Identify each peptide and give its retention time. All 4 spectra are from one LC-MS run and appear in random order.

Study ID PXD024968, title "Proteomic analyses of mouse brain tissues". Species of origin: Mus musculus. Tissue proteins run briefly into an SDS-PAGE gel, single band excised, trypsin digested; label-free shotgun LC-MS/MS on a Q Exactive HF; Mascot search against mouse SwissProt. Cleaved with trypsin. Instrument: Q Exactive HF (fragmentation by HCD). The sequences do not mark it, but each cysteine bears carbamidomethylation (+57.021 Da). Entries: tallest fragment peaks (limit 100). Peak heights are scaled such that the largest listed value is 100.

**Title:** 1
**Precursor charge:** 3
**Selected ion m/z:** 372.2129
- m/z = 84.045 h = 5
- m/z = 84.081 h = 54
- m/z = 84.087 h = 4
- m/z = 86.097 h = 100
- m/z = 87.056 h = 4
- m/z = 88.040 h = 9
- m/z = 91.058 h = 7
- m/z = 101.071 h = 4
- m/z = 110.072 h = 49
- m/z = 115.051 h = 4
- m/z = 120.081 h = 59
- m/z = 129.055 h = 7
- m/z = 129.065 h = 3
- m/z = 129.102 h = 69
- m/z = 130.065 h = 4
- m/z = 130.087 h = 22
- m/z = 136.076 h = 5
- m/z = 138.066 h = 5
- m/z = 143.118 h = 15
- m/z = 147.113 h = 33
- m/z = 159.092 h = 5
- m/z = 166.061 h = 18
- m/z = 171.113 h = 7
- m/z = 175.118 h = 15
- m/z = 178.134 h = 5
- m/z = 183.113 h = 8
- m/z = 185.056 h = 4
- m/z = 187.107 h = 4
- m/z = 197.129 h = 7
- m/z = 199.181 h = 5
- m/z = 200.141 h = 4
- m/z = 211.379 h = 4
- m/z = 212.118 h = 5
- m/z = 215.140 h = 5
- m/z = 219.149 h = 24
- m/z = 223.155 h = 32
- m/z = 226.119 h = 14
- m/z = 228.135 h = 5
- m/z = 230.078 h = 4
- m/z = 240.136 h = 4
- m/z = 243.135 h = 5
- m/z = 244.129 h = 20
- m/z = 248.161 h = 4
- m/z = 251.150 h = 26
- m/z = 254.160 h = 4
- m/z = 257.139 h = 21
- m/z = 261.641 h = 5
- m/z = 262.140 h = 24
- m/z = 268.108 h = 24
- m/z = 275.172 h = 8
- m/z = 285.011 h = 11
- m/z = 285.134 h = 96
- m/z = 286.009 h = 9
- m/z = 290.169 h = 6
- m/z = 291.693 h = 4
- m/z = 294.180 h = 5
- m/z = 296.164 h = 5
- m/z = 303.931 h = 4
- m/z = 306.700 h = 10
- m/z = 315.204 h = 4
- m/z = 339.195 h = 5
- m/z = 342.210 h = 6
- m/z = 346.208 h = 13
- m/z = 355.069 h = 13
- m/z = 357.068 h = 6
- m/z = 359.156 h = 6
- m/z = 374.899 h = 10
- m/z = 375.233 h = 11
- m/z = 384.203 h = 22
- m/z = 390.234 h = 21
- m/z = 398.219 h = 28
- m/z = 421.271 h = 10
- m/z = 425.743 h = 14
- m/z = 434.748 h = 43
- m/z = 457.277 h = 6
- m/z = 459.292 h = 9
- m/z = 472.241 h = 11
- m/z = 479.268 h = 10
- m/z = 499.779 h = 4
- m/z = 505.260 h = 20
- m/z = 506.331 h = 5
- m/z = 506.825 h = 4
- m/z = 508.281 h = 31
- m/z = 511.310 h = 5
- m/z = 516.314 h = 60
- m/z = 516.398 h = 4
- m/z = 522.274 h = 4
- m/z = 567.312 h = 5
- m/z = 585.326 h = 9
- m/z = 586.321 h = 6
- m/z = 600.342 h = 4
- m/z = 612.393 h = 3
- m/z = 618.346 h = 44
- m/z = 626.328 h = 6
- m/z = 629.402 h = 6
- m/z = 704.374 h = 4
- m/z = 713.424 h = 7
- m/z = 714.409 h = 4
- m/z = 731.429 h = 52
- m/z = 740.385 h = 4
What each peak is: 147.113 y1, 262.140 y2, 390.234 y3, 505.260 y4, 618.346 y5, 731.429 y6, 434.748 y7^2, 290.169 y7^3, 508.281 y8^2, 384.203 b3, 129.102 y1-H2O, 130.087 y1-NH3, 244.129 y2-H2O, 187.107 y3-NH3^2, 713.424 y6-H2O, 714.409 y6-NH3, 425.743 y7-H2O^2, 219.149 a2, 223.155 HI-CO internal, 251.150 HI internal, 257.139 FH-CO internal, 285.134 FH internal, 359.156 DKD internal, 398.219 FHI internal, 472.241 LDKD internal, 84.081 immonium K-NH3, 86.097 immonium L/I, 88.040 immonium D, 110.072 immonium H, 120.081 immonium F
Top hit: VFHILDKDK
Conf.: 0.99
Likely also present: GGLGLAGAK [z=2] - 115.051 b2, 228.135 b3, 275.172 y3, 346.208 y4, 459.292 y5, 516.314 y6, 629.402 y7
Eluted at 25.5 min

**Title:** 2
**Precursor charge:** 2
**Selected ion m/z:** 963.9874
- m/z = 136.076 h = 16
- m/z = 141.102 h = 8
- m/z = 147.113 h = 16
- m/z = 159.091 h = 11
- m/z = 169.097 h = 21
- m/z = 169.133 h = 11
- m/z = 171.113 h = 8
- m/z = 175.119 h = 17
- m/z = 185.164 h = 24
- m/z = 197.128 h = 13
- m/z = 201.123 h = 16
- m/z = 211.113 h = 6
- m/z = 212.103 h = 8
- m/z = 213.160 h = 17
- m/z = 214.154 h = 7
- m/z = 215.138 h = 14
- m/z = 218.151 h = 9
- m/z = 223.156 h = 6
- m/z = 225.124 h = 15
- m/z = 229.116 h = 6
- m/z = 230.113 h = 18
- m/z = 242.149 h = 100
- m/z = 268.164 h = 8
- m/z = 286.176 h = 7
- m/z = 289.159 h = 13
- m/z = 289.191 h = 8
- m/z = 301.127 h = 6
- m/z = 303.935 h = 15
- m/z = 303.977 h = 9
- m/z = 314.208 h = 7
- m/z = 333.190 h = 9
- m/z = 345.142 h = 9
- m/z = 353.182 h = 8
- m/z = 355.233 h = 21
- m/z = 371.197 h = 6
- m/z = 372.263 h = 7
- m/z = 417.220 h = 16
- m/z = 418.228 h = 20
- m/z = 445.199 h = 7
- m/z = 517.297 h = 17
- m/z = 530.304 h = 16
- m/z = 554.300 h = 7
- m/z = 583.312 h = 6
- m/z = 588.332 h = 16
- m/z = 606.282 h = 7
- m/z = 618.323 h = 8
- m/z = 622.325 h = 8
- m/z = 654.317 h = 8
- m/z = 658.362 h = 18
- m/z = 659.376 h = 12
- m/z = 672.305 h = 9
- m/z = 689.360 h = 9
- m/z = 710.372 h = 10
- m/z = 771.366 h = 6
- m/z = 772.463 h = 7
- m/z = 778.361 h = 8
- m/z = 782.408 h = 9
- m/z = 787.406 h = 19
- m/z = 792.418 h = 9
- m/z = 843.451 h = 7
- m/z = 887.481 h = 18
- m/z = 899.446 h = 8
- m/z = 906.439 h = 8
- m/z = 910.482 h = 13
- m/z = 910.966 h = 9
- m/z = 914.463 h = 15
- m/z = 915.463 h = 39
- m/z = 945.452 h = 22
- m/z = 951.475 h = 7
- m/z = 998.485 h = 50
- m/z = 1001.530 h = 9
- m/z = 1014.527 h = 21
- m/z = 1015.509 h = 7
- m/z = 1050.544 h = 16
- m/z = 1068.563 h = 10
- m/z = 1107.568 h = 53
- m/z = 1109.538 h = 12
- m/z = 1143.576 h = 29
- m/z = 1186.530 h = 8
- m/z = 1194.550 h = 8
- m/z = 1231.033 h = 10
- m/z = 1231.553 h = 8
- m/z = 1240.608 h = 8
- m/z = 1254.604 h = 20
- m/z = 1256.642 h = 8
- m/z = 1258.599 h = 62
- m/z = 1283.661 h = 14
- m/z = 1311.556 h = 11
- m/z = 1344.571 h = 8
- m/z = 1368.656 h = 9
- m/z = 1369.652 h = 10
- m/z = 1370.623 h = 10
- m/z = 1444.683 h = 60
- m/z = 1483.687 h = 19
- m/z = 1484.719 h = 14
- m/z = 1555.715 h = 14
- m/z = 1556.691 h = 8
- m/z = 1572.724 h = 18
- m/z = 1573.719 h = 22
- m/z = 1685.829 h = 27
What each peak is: 175.119 y1, 289.159 y2, 417.220 y3, 530.304 y4, 658.362 y5, 787.406 y6, 915.463 y7, 1014.527 y8, 1143.576 y9, 1258.599 y10, 1444.683 y11, 1572.724 y12, 1685.829 y13, 242.149 b2, 355.233 b3, 1555.715 y12-NH3, 778.361 y12-NH3^2, 225.124 b2-NH3, 214.154 a2, 159.091 immonium W, 1573.719 y12 13C
Top hit: IQIQWDEVQEQLQNR
Conf.: 0.99
Eluted at 71.7 min

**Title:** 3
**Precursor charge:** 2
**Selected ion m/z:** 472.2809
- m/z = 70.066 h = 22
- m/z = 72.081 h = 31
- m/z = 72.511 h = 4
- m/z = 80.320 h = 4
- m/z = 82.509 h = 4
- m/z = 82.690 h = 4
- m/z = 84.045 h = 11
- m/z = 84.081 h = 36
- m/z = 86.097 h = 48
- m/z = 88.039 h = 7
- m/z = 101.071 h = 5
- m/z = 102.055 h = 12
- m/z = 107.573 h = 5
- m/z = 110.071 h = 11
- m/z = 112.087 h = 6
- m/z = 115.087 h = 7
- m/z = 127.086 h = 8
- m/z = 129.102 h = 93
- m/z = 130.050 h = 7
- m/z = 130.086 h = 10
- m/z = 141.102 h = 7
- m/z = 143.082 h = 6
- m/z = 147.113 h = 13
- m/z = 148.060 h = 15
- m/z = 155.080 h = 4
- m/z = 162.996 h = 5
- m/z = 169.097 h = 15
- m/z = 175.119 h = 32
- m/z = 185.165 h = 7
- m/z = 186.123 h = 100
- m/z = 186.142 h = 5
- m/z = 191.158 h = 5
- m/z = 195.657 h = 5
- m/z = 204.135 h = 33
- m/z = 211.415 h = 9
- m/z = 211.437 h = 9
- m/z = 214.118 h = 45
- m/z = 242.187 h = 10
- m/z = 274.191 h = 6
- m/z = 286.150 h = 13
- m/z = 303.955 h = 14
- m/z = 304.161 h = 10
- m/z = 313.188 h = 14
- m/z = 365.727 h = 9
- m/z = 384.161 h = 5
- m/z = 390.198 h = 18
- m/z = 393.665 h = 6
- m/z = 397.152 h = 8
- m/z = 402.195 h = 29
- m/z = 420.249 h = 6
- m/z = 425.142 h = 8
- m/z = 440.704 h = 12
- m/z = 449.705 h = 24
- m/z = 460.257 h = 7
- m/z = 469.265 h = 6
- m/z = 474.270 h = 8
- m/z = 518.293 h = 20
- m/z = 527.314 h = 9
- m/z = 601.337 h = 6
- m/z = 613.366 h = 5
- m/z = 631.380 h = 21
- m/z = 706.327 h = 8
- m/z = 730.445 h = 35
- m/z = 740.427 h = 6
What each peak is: 147.113 y1, 204.135 y2, 390.198 y4, 518.293 y5, 631.380 y6, 730.445 y7, 365.727 y7^2, 214.118 b2, 313.188 b3, 740.427 b7, 129.102 y1-H2O, 130.086 y1-NH3, 613.366 y6-H2O, 186.123 a2, 242.187 IK internal, 72.081 immonium V, 84.081 immonium K-NH3, 86.097 immonium L/I, 88.039 immonium D
Top hit: NVVIKADGK
Conf.: 0.99
Eluted at 13.5 min

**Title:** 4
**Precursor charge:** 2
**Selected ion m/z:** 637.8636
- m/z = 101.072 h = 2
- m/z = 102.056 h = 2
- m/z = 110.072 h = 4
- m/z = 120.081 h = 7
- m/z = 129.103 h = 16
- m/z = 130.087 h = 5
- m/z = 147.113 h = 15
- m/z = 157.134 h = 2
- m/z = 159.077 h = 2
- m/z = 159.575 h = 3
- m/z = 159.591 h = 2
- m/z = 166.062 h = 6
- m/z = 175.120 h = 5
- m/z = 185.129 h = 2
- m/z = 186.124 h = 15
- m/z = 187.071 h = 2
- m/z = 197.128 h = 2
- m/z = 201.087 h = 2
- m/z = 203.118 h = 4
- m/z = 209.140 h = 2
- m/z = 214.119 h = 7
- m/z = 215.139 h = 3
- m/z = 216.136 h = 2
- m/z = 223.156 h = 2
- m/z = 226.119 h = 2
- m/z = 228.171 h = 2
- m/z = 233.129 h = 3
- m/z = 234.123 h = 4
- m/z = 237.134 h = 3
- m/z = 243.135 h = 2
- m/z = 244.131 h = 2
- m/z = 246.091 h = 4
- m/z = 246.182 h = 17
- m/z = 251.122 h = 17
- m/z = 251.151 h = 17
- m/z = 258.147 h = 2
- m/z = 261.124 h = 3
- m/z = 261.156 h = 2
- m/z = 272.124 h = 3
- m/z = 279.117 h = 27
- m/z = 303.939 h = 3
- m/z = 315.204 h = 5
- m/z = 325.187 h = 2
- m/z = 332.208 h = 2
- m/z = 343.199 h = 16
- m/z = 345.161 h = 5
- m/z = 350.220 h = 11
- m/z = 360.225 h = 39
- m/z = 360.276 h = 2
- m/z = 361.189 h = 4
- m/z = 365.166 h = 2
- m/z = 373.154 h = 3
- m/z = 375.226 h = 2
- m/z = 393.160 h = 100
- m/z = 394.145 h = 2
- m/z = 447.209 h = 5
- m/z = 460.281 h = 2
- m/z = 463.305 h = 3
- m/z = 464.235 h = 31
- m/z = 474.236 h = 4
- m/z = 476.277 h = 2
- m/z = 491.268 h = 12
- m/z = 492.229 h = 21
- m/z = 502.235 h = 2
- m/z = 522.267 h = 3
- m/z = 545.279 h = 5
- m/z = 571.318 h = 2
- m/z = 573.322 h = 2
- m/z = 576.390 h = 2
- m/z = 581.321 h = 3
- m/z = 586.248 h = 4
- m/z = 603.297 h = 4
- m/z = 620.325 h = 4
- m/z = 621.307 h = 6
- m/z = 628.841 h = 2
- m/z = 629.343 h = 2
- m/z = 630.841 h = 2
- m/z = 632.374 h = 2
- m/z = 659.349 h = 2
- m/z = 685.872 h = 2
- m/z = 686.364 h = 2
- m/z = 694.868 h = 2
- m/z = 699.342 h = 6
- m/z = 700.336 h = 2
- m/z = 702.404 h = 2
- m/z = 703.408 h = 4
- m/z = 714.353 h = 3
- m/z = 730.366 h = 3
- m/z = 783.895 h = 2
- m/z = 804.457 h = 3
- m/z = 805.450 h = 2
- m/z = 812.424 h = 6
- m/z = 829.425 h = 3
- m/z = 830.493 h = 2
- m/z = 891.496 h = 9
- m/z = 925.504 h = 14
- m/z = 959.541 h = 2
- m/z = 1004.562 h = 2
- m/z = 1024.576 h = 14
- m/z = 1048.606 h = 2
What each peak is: 175.120 y1, 586.248 y4, 699.342 y5, 812.424 y6, 925.504 y7, 1024.576 y8, 581.321 y9^2, 251.151 b2, 350.220 b3, 463.305 b4, 576.390 b5, 332.208 b3-H2O, 223.156 a2, 110.072 immonium H
Top hit: IHVLILHNCR
Conf.: 0.99
Eluted at 27.6 min